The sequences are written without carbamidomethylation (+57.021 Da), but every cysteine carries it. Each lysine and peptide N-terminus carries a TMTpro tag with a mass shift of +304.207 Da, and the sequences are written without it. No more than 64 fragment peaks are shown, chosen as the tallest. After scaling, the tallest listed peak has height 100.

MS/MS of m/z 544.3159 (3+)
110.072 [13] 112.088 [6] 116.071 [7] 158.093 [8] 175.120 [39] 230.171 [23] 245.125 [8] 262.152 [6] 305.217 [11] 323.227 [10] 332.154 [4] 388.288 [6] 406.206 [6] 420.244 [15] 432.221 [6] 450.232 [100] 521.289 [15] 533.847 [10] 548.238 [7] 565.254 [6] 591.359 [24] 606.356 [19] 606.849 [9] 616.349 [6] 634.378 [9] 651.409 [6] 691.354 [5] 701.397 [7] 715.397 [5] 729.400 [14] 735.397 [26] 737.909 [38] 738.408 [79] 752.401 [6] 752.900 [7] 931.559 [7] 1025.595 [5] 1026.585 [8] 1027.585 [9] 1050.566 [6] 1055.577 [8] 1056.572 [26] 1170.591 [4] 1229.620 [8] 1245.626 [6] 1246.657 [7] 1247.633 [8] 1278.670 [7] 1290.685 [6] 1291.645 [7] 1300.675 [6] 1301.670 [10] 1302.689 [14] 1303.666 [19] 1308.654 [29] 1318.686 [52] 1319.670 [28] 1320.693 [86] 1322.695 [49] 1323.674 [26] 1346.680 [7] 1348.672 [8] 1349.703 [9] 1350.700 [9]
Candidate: DTLKDTSSR
Est. probability: 0.99
Modified residues: only the fixed ones; Matched intensity: 28%; Bond coverage: 7 of 8; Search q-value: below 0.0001; Residues whose order the peaks leave open: T6-S7
Fragment assignments: 112.088 (imm(R-NH3)), 158.093 (y1-NH3), 175.120 (y1), 245.125 (y2-NH3), 262.152 (y2), 305.217 (whole tag), 332.154 (y3-NH3), 420.244 (b1), 432.221 (y4-H2O), 450.232 (y4), 521.289 (b2), 533.847 (b4++), 548.238 (y5-NH3), 565.254 (y5), 591.359 (b5++), 606.356 (y8++), 634.378 (b3)

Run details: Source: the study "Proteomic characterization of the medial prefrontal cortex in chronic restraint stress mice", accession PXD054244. Source organism: Mus musculus. Recorded for this sample: material: medial prefrontal cortex. Protein digestion was performed with trypsin. The measurements were made on Orbitrap Fusion Lumos.